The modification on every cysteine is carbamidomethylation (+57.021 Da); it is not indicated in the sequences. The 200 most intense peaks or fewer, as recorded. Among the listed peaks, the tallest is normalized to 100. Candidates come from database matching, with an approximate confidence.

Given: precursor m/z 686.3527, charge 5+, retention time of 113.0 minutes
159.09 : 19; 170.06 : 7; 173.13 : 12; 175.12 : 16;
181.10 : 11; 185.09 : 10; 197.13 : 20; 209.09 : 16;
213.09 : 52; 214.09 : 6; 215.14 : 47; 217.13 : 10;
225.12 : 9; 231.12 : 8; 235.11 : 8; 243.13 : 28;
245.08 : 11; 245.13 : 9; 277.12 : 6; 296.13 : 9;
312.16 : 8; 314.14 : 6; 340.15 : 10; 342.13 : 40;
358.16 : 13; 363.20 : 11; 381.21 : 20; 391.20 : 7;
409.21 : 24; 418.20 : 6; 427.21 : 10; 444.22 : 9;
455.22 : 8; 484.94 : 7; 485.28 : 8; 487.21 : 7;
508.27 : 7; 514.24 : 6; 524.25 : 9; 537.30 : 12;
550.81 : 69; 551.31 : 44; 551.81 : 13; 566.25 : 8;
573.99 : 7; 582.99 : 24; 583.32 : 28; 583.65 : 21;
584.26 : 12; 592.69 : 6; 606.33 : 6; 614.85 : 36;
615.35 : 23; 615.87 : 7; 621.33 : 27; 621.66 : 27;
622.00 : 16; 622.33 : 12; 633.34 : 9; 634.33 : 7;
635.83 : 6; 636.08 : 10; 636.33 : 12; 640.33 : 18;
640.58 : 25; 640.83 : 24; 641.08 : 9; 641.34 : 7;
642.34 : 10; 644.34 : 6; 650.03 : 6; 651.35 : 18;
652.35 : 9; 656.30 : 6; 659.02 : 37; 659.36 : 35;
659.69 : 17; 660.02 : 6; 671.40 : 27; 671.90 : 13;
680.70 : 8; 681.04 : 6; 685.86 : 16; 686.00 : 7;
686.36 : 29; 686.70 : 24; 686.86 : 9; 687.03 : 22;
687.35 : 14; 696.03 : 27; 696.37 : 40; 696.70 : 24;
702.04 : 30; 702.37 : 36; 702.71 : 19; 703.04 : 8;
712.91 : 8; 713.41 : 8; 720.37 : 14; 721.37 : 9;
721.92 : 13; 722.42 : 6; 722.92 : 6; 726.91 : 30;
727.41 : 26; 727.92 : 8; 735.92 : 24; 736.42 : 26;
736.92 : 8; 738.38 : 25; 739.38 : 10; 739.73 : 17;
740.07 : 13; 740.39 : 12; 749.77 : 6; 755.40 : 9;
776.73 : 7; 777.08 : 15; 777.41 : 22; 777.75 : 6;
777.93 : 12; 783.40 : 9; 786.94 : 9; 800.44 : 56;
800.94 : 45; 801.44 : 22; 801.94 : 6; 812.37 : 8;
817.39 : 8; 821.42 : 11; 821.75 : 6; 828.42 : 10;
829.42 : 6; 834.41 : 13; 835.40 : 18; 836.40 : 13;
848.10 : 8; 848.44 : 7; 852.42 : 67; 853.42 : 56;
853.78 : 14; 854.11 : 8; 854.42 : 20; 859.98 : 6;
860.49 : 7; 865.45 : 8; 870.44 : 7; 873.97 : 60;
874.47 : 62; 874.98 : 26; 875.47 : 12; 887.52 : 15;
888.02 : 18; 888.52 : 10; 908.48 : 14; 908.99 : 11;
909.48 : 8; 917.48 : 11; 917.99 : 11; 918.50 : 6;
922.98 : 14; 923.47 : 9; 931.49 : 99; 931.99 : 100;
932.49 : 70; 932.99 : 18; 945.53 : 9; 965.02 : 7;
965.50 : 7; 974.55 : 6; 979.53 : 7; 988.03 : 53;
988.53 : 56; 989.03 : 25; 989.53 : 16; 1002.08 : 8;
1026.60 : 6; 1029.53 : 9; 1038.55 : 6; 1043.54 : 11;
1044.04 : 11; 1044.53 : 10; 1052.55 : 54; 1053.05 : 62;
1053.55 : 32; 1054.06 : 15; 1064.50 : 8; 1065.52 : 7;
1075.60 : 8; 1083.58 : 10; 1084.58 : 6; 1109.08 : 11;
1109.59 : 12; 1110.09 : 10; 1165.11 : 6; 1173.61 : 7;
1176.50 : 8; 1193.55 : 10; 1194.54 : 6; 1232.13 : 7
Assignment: EPSLKNSNPDEIEIDFET[+27.9949]LKPSTLRELER
Reliability: weak
Lower-ranked matches: none close
Observed mass: 3426.727 Da
Interpreted peaks: {"175.12": "y(1)", "185.09": "internal PS", "197.13": "internal TL-18", "209.09": "b(2)-18", "213.09": "internal PD", "214.09": "internal PD iso1", "215.14": "internal TL", "225.12": "internal EI-18", "243.13": "internal EI", "245.08": "internal DE", "277.12": "internal FE", "296.13": "b(3)-18", "314.14": "b(3)", "340.15": "internal DEI-18", "342.13": "internal PDE", "358.16": "internal DEI", "409.21": "b(4)-18", "427.21": "b(8)-17^2", "444.22": "internal KNSN", "455.22": "internal PDEI", "537.30": "b(5)-18", "550.81": "y(9)^2", "551.31": "y(9)^2 iso1", "551.81": "y(9)^2 iso2", "582.99": "y(14)^3", "583.32": "y(14)^3 iso1", "583.65": "y(14)^3 iso2", "584.26": "internal PDEIE", "614.85": "y(10)^2", "615.35": "y(10)^2 iso1", "621.33": "y(15)^3", "621.66": "y(15)^3 iso1", "622.00": "y(15)^3 iso2", "622.33": "y(15)^3 iso3", "651.35": "b(6)-18", "652.35": "b(6)-18 iso1", "659.02": "y(16)^3", "659.36": "y(16)^3 iso1", "659.69": "y(16)^3 iso2", "660.02": "y(16)^3 iso3", "671.40": "y(11)^2", "671.90": "y(11)^2 iso1", "702.04": "y(17)^3", "702.37": "y(17)^3 iso1", "702.71": "y(17)^3 iso2", "703.04": "y(17)^3 iso3", "726.91": "y(12)-18^2", "727.41": "y(12)-18^2 iso1", "727.92": "y(12)-18^2 iso2", "735.92": "y(12)^2", "736.42": "y(12)^2 iso1", "736.92": "y(12)^2 iso2", "738.38": "b(7)-18", "739.38": "b(7)-18 iso1", "739.73": "y(18)^3", "740.07": "y(18)^3 iso1", "740.39": "y(18)^3 iso2", "800.44": "y(13)^2", "800.94": "y(13)^2 iso1", "801.44": "y(13)^2 iso2", "801.94": "y(13)^2 iso3", "852.42": "b(8)-18", "853.42": "b(8)-18 iso1", "854.42": "b(8)-18 iso2", "865.45": "y(14)-17^2", "870.44": "b(8)", "873.97": "y(14)^2", "874.47": "y(14)^2 iso1", "874.98": "y(14)^2 iso2", "875.47": "y(14)^2 iso3", "922.98": "y(15)-17^2", "931.49": "y(15)^2", "931.99": "y(15)^2 iso1", "932.49": "y(15)^2 iso2", "932.99": "y(15)^2 iso3", "988.03": "y(16)^2", "988.53": "y(16)^2 iso1", "989.03": "y(16)^2 iso2", "989.53": "y(16)^2 iso3", "1043.54": "y(17)-18^2", "1044.04": "y(17)-18^2 iso1", "1044.53": "y(17)-18^2 iso2", "1052.55": "y(17)^2", "1053.05": "y(17)^2 iso1", "1053.55": "y(17)^2 iso2", "1054.06": "y(17)^2 iso3", "1064.50": "b(10)-18", "1083.58": "y(9)-17", "1084.58": "y(9)-17 iso1", "1109.08": "y(18)^2", "1109.59": "y(18)^2 iso1", "1110.09": "y(18)^2 iso2", "1165.11": "y(19)-17^2", "1173.61": "y(19)^2", "1193.55": "b(11)-18"}

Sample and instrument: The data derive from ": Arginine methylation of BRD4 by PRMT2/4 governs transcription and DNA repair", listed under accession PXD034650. Source species: Homo sapiens. Experimental condition: strain: HEK293T; material: Myc-BRD4 immunoprecipitate gel band; genotype: overexpression of Myc-BRD4. Protease: trypsin. Peptides were fragmented with HCD and the spectra were recorded on Orbitrap Fusion Lumos.